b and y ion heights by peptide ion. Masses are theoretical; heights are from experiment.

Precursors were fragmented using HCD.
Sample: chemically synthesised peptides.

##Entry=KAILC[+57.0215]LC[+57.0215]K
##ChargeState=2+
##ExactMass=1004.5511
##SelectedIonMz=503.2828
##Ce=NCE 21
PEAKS
(147.113, 207) <y1>;
(200.139, 212) <b2>;
(307.143, 183) <y2>;
(313.223, 235) <b3>;
(350.215, 9) <b6^2>;
(403.717, 19) <y6^2>;
(420.228, 86) <y3>;
(426.307, 145) <b4>;
(430.230, 12) <b7^2>;
(439.235, 13) <y7^2>;
(580.258, 300) <y4>;
(586.338, 61) <b5>;
(693.342, 413) <y5>;
(699.422, 117) <b6>;
(806.426, 622) <y6>;
(859.453, 180) <b7>;
(877.463, 1000) <y7>

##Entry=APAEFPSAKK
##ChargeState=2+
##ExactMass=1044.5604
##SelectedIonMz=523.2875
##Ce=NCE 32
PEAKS
(147.113, 88) <y1>;
(169.097, 347) <b2>;
(240.134, 93) <b3>;
(265.668, 3) <y5^2>;
(275.208, 50) <y2>;
(339.203, 11) <y6^2>;
(346.245, 21) <y3>;
(369.177, 94) <b4>;
(403.724, 4) <y7^2>;
(433.277, 24) <y4>;
(439.243, 33) <y8^2>;
(487.769, 1000) <y9^2>;
(516.245, 44) <b5>;
(530.330, 361) <y5>;
(613.298, 3) <b6>;
(677.398, 249) <y6>;
(700.330, 22) <b7>;
(771.367, 17) <b8>;
(806.441, 221) <y7>;
(877.478, 452) <y8>;
(899.462, 9) <b9>;
(974.531, 50) <y9>

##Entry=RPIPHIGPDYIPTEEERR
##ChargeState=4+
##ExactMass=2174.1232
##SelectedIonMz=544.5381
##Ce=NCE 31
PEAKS
(166.114, 63) <y2^2>;
(175.119, 78) <y1>;
(201.124, 17) <b5^3>;
(230.635, 28) <y3^2>;
(232.653, 27) <b4^2>;
(254.161, 27) <b2>;
(295.156, 35) <y4^2>;
(301.182, 635) <b5^2>;
(331.220, 34) <y2>;
(357.724, 100) <b6^2>;
(359.678, 6) <y5^2>;
(367.245, 166) <b3>;
(386.235, 161) <b7^2>;
(458.728, 164) <y7^2>;
(460.263, 25) <y3>;
(464.298, 120) <b4>;
(468.897, 196) <y11^3>;
(487.904, 40) <y12^3>;
(492.275, 84) <b9^2>;
(515.270, 50) <y8^2>;
(525.599, 34) <y13^3>;
(571.285, 15) <y14^3>;
(573.806, 78) <b10^2>;
(589.305, 31) <y4>;
(596.801, 277) <y9^2>;
(601.357, 583) <b5>;
(603.636, 32) <y15^3>;
(630.348, 47) <b11^2>;
(654.315, 129) <y10^2>;
(702.841, 358) <y11^2>;
(714.441, 30) <b6>;
(731.352, 1000) <y12^2>;
(771.462, 33) <b7>;
(787.894, 208) <y13^2>;
(819.396, 9) <y6>;
(856.424, 27) <y14^2>;
(916.448, 63) <y7>;
(1259.690, 9) <b11>

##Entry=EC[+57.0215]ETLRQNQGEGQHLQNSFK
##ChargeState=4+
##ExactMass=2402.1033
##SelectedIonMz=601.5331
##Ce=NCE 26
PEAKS
(147.113, 72) <y1>;
(290.081, 105) <b2>;
(419.123, 16) <b3>;
(437.233, 45) <y7^2>;
(458.225, 21) <y12^3>;
(495.256, 15) <y4>;
(496.239, 22) <y13^3>;
(501.262, 19) <y8^2>;
(529.773, 125) <y9^2>;
(538.925, 14) <y14^3>;
(590.959, 666) <y15^3>;
(594.294, 81) <y10^2>;
(622.805, 634) <y11^2>;
(623.315, 709) <y5>;
(628.654, 508) <y16^3>;
(662.336, 781) <y17^3>;
(686.834, 128) <y12^2>;
(705.351, 1000) <y18^3>;
(736.399, 64) <y6>;
(743.855, 168) <y13^2>;
(758.694, 112) <y19^3>;
(873.458, 53) <y7>

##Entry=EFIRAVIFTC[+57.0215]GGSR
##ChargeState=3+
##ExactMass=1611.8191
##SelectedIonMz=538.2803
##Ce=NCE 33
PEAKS
(175.119, 218) <y1>;
(262.151, 32) <y2>;
(268.616, 157) <y5^2>;
(277.118, 33) <b2>;
(309.174, 41) <b5^2>;
(319.140, 79) <y6^2>;
(319.172, 90) <y3>;
(358.708, 45) <b6^2>;
(376.194, 776) <y4>;
(392.674, 37) <y7^2>;
(536.225, 1000) <y5>;
(546.303, 40) <b4>;
(617.341, 79) <b5>;
(637.272, 949) <y6>;
(668.861, 169) <y12^2>;
(742.396, 45) <y13^2>;
(784.341, 575) <y7>;
(829.493, 733) <b7>;
(897.425, 127) <y8>;
(976.561, 230) <b8>;
(1067.530, 36) <y10>;
(1077.609, 39) <b9>

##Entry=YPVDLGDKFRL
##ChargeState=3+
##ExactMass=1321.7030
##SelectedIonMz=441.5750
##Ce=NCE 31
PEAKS
(132.102, 140) <y1>;
(368.211, 323) <y6^2>;
(424.753, 567) <y7^2>;
(435.271, 307) <y3>;
(482.267, 671) <y8^2>;
(531.801, 659) <y9^2>;
(563.366, 409) <y4>;
(580.327, 673) <y10^2>;
(678.393, 185) <y5>;
(735.415, 884) <y6>;
(848.499, 440) <y7>;
(963.526, 1000) <y8>;
(1062.594, 228) <y9>